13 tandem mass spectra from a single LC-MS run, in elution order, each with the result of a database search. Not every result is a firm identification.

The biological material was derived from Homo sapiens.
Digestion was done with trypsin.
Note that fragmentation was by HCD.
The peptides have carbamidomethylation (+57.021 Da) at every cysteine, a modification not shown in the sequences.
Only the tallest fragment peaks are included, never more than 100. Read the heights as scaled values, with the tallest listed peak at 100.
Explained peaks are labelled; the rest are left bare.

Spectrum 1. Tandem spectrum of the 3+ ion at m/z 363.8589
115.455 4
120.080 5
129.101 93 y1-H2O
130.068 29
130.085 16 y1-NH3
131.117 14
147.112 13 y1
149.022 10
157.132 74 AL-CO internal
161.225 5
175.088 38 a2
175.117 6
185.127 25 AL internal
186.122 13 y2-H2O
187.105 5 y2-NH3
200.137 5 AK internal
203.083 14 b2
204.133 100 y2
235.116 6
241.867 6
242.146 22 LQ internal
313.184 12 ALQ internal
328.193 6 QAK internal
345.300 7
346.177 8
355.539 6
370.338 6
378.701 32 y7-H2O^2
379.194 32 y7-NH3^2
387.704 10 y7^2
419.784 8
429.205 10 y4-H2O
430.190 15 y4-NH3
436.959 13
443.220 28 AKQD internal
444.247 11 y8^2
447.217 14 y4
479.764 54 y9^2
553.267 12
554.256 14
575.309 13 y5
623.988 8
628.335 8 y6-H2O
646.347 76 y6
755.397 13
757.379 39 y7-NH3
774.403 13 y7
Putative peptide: MALQAKQDGK (confident)
Calculated mass: 1088.5648 Da
Share of listed intensity explained: 82%
Source protein: Ligand-dependent corepressor (LCOR, Q96JN0)

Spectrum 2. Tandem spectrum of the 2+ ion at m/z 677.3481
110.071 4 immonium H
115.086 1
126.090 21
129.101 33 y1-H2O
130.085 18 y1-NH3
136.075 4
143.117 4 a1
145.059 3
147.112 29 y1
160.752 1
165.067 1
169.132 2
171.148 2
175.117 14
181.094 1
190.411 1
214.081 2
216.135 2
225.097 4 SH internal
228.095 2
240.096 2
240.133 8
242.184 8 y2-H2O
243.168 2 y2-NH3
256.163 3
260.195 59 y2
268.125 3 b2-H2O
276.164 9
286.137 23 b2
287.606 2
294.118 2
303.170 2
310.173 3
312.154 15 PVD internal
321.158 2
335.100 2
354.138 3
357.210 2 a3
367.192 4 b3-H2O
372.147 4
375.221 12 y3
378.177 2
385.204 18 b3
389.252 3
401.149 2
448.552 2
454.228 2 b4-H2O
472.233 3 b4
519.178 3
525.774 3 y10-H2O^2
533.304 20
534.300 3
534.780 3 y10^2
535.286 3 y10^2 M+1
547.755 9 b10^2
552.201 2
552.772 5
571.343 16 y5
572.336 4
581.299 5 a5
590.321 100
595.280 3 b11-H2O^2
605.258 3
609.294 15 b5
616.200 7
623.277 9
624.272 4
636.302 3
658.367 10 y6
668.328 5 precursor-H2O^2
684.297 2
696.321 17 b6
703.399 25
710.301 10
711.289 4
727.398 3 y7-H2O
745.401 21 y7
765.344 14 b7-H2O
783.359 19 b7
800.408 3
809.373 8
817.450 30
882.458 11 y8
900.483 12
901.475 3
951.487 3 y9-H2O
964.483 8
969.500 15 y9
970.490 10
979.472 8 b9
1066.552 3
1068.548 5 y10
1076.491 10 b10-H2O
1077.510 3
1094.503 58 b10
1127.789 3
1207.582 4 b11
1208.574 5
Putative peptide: [Acetyl]-KDVSHSSPVDLK (confident)
Calculated mass: 1352.6936 Da
Share of listed intensity explained: 56%
Source protein: Ligand-dependent corepressor (LCOR, Q96JN0)

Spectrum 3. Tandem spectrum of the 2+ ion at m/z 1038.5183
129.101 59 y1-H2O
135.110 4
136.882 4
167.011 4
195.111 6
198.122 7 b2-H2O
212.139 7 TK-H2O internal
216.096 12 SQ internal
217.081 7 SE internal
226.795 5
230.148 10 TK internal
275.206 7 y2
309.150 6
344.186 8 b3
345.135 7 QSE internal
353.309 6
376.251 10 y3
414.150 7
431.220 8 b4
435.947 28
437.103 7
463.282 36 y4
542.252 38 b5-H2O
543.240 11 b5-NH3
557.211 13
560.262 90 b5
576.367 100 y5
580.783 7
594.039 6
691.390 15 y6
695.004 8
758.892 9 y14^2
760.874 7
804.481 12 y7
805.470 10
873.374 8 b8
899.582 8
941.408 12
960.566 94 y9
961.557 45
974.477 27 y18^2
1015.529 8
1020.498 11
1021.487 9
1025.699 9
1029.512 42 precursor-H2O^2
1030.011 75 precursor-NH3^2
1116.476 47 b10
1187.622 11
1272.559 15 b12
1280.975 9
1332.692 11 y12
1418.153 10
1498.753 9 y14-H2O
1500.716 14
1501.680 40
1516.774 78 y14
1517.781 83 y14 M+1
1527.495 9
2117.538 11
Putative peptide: KSQSEPSEQDGVLDLSTKK (confident)
Calculated mass: 2075.0382 Da
Share of listed intensity explained: 74%
Source protein: Ligand-dependent corepressor (LCOR, Q96JN0)

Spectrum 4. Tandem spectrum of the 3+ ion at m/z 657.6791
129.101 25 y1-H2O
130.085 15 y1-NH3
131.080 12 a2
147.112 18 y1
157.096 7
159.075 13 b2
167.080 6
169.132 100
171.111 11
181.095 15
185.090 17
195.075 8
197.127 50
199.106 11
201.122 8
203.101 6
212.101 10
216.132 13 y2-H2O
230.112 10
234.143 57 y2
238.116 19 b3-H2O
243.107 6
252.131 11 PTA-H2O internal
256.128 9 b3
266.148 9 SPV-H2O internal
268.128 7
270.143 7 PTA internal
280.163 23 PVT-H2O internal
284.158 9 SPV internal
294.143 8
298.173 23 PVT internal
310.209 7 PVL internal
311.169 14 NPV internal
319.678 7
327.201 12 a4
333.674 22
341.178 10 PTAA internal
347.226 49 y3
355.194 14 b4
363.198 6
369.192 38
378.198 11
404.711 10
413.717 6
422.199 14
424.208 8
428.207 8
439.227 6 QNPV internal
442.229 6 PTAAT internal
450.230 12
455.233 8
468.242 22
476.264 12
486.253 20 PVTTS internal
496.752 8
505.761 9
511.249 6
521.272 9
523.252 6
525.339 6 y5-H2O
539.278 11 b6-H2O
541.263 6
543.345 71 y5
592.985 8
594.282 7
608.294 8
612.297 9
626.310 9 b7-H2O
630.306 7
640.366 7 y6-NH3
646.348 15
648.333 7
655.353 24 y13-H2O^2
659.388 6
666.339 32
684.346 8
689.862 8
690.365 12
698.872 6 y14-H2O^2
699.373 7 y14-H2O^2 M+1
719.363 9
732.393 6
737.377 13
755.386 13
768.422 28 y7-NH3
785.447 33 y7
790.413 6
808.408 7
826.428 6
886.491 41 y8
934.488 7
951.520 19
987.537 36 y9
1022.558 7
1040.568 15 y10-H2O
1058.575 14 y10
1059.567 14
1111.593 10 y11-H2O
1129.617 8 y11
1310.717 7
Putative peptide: ASPVTTSPTAATTQNPVLSK (confident)
Calculated mass: 1970.0320 Da
Share of listed intensity explained: 49%
Source protein: Ligand-dependent corepressor (LCOR, Q96JN0)

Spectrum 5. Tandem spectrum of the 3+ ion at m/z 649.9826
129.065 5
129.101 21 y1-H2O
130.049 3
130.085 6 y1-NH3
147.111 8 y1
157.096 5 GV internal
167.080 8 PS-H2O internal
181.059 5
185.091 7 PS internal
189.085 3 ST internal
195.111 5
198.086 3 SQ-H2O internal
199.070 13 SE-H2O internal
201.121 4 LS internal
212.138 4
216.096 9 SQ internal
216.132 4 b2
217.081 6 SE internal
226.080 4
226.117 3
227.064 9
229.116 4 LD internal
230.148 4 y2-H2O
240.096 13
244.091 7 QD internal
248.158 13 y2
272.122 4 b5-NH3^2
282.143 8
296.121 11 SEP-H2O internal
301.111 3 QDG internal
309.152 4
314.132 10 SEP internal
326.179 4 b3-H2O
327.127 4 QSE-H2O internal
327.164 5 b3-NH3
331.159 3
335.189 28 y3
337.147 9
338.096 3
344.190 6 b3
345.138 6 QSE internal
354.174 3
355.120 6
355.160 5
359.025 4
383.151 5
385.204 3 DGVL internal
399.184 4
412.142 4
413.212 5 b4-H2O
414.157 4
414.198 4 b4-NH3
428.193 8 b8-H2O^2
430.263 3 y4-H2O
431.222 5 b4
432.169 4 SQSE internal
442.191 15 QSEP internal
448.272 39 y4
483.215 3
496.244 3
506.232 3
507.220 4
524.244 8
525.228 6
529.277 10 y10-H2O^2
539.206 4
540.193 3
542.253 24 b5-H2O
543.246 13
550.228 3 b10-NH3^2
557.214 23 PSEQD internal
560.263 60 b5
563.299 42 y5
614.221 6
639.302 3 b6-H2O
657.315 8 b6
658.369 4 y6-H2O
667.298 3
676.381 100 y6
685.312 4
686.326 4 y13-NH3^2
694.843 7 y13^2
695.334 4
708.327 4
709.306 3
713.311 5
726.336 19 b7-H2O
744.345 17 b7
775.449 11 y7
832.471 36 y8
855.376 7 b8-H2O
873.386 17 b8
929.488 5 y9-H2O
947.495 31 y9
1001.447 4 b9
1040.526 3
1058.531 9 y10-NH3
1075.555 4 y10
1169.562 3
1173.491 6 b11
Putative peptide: KSQSEPSEQDGVLDLSTK (confident)
Calculated mass: 1946.9433 Da
Share of listed intensity explained: 79%
Source protein: Ligand-dependent corepressor (LCOR, Q96JN0)

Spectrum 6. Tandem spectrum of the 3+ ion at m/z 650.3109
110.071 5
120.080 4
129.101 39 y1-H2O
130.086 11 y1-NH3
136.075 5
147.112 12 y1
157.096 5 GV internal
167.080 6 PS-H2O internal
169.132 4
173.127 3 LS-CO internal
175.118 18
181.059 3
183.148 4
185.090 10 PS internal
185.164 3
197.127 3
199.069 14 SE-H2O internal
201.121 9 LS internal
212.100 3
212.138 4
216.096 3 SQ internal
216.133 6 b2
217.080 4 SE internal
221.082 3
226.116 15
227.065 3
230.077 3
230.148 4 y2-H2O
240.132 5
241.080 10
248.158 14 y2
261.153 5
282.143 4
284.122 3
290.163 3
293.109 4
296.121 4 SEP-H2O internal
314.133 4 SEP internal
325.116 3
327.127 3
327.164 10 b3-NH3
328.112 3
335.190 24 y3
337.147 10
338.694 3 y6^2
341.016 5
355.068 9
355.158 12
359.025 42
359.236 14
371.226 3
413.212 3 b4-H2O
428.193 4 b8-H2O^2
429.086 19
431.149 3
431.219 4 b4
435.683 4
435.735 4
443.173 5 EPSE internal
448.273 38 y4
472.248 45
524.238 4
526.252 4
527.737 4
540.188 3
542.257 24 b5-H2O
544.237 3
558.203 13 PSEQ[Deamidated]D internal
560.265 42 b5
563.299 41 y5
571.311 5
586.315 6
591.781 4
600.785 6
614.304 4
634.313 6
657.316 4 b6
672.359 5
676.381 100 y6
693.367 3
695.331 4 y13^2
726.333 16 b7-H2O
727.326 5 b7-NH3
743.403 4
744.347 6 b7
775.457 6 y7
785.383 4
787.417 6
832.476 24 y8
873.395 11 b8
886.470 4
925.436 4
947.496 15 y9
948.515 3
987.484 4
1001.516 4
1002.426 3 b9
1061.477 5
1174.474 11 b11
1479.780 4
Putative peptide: KSQSEPSEQ[Deamidated]DGVLDLSTK (confident)
Calculated mass: 1947.9273 Da
Share of listed intensity explained: 59%
Source protein: Ligand-dependent corepressor (LCOR, Q96JN0)

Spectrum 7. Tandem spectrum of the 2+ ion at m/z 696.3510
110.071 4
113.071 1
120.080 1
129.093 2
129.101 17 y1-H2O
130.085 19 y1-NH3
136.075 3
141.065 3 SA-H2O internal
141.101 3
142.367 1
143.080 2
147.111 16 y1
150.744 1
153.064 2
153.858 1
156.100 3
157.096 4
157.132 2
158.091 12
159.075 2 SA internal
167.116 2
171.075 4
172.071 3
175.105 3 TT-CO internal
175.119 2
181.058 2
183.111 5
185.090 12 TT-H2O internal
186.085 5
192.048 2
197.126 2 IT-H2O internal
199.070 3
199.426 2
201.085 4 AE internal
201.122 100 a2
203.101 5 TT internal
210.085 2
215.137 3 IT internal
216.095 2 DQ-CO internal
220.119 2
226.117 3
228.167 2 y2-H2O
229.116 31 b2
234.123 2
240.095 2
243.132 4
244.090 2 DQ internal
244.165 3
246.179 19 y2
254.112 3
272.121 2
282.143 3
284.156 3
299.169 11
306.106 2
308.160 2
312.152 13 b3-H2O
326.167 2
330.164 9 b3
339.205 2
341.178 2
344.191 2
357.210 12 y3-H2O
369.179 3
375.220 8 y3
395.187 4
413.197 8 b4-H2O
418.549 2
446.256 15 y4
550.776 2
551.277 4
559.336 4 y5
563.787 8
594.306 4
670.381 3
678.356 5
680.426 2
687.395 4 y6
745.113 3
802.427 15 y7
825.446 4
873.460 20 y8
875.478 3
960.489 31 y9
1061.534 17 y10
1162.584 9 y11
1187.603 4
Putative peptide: DITTSADQIAEVK picked at isotope +1 (fairly confident)
Calculated mass: 1389.6987 Da
Share of listed intensity explained: 71%
Source protein: Protein phosphatase Slingshot homolog 2 (SSH2, Q76I76)

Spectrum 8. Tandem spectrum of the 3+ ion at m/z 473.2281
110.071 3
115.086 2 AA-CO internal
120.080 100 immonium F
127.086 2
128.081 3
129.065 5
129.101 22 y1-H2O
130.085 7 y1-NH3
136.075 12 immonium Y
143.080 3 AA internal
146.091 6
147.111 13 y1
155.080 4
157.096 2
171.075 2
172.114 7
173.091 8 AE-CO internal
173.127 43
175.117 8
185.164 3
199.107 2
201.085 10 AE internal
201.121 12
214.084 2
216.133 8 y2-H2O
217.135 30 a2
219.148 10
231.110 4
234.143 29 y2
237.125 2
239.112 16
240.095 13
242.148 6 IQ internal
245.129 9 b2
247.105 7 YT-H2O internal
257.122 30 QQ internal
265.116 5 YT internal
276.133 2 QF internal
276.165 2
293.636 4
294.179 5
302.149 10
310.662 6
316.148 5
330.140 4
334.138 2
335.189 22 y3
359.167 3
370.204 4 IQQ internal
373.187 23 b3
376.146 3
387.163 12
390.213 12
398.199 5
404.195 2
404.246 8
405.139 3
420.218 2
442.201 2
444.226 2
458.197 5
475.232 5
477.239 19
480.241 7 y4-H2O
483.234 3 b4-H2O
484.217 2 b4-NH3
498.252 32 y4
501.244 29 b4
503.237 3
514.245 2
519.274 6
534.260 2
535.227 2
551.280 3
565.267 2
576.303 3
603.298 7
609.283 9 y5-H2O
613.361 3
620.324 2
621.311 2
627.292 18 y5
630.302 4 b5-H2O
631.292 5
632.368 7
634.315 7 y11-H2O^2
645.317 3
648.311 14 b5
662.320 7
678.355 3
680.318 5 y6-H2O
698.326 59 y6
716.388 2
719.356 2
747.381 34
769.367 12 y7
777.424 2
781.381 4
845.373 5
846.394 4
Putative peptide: MIQQFAAEYTSK picked at isotope +1 (fairly confident)
Calculated mass: 1415.6755 Da
Share of listed intensity explained: 59%
Source protein: Ligand-dependent corepressor (LCOR, Q96JN0)

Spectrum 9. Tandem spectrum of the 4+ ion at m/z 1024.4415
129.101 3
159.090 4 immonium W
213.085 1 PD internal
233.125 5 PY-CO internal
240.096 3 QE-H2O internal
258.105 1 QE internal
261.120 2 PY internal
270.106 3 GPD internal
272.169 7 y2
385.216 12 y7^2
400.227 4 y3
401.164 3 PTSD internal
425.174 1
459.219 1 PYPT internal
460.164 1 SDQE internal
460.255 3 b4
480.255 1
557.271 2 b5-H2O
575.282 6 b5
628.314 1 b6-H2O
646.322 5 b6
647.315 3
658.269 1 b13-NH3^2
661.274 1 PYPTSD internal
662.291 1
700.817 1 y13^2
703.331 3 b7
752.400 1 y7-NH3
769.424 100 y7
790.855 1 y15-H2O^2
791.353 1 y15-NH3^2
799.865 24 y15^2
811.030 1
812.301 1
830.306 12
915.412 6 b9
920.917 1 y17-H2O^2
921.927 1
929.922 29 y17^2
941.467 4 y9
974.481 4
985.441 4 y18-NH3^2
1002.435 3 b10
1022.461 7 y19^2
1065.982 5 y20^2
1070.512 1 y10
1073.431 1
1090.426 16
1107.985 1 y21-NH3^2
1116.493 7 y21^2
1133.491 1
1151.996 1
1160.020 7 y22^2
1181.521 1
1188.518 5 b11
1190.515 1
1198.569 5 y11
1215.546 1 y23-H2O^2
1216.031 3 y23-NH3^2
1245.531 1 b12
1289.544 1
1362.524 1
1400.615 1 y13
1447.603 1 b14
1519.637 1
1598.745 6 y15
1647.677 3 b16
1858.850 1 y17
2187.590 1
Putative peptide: KSMLDAGPDSWGSDAEQ[Deamidated]STSGQPYPTSDQEGDPGSKQPR (leaning); else KSMLDAGPDSWGSDAEQSTSGQPYPTSDQEGDPGSKQPR picked at isotope +1 (doubtful)
Deamidation and a 13C precursor both add about 1 Da.
Source protein: Ligand-dependent corepressor (LCOR, Q96JN0)

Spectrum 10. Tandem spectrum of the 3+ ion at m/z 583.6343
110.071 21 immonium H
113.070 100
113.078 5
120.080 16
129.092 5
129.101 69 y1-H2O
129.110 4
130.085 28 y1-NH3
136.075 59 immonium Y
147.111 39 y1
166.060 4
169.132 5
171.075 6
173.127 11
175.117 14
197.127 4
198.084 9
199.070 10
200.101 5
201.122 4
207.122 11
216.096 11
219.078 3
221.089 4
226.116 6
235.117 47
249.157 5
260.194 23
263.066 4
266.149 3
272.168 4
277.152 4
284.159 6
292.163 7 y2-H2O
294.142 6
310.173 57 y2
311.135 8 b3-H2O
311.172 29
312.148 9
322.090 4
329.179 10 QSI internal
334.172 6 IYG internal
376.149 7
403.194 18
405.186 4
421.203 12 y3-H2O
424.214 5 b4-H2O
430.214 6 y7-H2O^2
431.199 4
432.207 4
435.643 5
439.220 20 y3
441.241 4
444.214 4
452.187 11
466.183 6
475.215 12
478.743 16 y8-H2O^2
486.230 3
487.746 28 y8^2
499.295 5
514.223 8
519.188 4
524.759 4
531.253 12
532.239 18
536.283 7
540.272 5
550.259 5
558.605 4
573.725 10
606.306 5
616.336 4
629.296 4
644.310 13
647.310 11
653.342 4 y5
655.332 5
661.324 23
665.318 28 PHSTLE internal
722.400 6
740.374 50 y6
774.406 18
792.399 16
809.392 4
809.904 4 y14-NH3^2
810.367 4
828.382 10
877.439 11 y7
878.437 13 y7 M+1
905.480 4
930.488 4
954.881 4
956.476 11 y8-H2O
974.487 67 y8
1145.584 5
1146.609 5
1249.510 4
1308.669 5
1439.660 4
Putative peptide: [Acetyl]-AQSIYGIPHSTLEYK (fairly confident)
Calculated mass: 1747.8781 Da
Share of listed intensity explained: 45%
Source protein: Ligand-dependent corepressor (LCOR, Q96JN0)

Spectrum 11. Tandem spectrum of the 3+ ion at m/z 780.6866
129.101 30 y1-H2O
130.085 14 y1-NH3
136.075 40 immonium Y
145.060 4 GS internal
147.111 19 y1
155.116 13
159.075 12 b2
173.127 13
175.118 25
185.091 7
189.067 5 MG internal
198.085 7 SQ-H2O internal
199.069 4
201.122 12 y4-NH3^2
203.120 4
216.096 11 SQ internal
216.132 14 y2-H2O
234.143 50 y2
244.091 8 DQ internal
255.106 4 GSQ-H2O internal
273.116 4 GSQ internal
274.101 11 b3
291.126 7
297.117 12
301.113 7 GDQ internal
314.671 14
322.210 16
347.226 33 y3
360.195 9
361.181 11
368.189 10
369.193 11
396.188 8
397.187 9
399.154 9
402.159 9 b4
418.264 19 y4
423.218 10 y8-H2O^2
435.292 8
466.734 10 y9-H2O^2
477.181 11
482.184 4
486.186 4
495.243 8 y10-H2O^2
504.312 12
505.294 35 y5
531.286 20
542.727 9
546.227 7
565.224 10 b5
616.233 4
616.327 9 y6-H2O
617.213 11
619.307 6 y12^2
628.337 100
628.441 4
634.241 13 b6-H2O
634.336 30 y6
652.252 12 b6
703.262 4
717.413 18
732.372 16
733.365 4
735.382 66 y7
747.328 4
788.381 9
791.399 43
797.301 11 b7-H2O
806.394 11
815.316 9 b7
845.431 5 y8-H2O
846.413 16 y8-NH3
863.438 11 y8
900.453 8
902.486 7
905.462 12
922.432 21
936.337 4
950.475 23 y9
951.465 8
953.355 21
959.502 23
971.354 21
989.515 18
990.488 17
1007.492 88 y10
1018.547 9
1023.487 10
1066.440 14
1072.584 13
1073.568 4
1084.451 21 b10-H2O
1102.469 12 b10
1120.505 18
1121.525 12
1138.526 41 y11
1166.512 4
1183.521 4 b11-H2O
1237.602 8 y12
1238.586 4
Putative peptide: TGDQYSYSSLVMGSQTESALSK picked at isotope +1 (fairly confident)
Calculated mass: 2338.0635 Da
Share of listed intensity explained: 51%
Source protein: Ligand-dependent corepressor (LCOR, Q96JN0)

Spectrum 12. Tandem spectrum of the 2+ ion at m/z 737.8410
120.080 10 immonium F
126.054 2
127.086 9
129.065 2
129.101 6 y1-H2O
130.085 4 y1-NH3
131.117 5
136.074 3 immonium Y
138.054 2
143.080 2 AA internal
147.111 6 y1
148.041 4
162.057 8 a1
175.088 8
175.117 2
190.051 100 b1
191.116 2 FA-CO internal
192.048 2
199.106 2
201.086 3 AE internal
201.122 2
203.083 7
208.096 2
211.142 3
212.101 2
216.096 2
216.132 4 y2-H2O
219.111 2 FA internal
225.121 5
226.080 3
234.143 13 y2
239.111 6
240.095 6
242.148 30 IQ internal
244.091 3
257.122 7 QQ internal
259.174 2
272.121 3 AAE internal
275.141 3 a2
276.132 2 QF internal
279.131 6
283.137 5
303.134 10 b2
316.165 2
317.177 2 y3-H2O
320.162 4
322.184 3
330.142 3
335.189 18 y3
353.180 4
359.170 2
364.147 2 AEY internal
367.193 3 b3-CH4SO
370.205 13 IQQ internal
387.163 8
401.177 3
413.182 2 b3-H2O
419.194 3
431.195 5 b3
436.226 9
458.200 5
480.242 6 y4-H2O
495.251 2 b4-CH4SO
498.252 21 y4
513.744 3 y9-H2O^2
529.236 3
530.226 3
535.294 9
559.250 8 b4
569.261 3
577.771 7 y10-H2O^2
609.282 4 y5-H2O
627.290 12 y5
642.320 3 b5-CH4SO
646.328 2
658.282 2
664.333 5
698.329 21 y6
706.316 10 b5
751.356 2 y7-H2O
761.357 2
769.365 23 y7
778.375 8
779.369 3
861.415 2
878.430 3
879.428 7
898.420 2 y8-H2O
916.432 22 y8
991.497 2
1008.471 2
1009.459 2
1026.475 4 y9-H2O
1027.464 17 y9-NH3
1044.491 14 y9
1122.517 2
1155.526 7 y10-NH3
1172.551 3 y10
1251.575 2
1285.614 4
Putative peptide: [Acetyl]-M[Oxidation]IQQFAAEYTSK (confident)
Calculated mass: 1473.6810 Da
Share of listed intensity explained: 69%
Source protein: Ligand-dependent corepressor (LCOR, Q96JN0)

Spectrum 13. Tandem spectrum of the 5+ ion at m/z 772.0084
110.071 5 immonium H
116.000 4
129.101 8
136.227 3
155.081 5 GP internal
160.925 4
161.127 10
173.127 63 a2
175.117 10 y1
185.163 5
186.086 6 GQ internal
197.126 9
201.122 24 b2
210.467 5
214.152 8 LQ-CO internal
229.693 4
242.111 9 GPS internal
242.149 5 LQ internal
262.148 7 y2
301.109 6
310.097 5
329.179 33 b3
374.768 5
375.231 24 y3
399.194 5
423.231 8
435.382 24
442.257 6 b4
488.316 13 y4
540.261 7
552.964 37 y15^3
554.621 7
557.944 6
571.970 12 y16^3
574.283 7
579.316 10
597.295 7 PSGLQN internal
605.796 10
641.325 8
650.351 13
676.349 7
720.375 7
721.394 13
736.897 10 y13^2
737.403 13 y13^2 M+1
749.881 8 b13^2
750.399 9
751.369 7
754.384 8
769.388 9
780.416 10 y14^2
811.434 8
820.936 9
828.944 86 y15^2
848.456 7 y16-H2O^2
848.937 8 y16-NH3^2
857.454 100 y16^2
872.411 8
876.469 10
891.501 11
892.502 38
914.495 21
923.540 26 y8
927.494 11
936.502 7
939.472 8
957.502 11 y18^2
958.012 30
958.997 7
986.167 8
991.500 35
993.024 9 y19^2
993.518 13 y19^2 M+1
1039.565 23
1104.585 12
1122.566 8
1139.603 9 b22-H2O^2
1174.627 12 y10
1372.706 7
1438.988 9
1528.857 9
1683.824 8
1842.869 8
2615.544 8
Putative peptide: SLQISEELLSRNQLSTAASLGPSGLQNHGQHLILSR picked at isotope +1 (fairly confident)
Calculated mass: 3854.0399 Da
Share of listed intensity explained: 53%
Source protein: Ligand-dependent corepressor (LCOR, Q96JN0)